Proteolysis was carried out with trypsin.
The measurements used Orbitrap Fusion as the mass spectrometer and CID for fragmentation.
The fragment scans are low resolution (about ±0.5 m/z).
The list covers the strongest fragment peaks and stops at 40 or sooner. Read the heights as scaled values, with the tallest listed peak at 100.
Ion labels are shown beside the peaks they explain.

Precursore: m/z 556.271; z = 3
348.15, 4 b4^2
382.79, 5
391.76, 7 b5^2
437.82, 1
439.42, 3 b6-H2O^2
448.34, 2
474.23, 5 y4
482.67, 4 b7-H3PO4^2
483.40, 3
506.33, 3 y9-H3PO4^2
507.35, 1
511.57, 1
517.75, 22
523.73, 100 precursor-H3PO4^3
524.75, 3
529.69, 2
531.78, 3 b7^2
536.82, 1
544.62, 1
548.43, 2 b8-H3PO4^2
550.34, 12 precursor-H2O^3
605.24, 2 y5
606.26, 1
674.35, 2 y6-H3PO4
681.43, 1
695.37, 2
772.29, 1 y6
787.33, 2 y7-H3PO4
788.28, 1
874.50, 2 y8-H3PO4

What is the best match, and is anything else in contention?
(+229.16)-SIQHSIS(+79.97)MPAMR (0.90); else (+229.16)-SIQHS(+79.97)ISMPAMR (0.05)
The doubt is over which residue is modified.